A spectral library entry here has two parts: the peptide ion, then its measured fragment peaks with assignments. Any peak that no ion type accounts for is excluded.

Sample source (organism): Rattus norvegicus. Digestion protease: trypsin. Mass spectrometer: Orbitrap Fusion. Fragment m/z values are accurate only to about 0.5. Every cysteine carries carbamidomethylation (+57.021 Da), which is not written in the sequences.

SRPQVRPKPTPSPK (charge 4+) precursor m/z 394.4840
129.13	77	y1-H2O
147.07	33	y1
171.08	14	b3^2
226.20	47	y2-H2O
244.16	100	y2 or b2
331.22	23	y3
362.91	24	b6^2
475.45	52	b8^2
568.37	6	b5
Chance of being right: 99%

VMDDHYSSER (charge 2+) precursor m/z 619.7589
136.09	66	immonium Y
158.09	32	y1-NH3
175.10	98	y1
203.06	100	a2
231.06	23	b2
391.25	25	y3
447.32	34	y7^2
478.25	52	y4
504.95	52	y8^2
570.26	42	y9^2
641.36	98	y5
778.41	43	y6
779.42	19	y6+i
893.46	44	y7
1008.36	48	y8
1139.37	23	y9
Chance of being right: 99%

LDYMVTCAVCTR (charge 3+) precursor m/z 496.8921
136.05	100	immonium Y
157.11	21	y1-H2O
175.09	59	y1
201.13	31	a2
229.09	20	b2
276.22	20	y2
392.24	62	b3
418.26	12	y3-H2O
436.20	60	y3
437.09	9	y3+i
535.30	59	y4
606.36	48	y5
607.24	12	y5+i
766.41	30	y6
767.42	10	y6+i
867.34	10	y7
966.48	11	y8
Chance of being right: 99%

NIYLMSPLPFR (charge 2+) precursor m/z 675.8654
120.19	3	immonium F
136.09	33	immonium Y
158.15	3	y1-NH3
175.07	15	y1
200.11	100	a2
211.16	4	b2-NH3
228.11	28	b2
305.14	3	y2-NH3
374.08	5	b3-NH3
391.17	28	b3
392.33	4	b3+i
402.18	32	y3-NH3
419.33	13	y3
420.27	3	y3+i
532.33	3	y4
612.37	9	y5-NH3
629.44	24	y5
630.42	3	y5+i
635.32	3	b5
716.41	29	y6
717.25	10	y6+i
847.42	31	y7
848.38	8	y7+i
960.55	29	y8
961.55	8	y8+i
1123.59	38	y9
1124.63	20	y9+i
Chance of being right: 99%

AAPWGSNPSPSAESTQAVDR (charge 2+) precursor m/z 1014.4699
125.14	9	b2-H2O
175.12	30	y1
290.20	11	y2
389.30	8	y3
460.29	10	y4
483.30	6	b5
581.07	13	y11^2
673.00	13	y13^2
976.38	11	y9
1142.57	7	y11-H2O
1160.62	76	y11
1161.51	26	y11+i
1247.73	24	y12
1344.69	100	y13
1345.69	33	y13+i
Chance of being right: 99%

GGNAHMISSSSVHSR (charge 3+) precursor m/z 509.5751
175.13	93	y1
262.22	56	y2
399.17	100	y3
400.20	23	y3+i
437.26	82	b5
498.15	49	y4
585.18	35	y5
672.47	40	y6
759.35	31	y7
846.43	35	y8
Chance of being right: 99%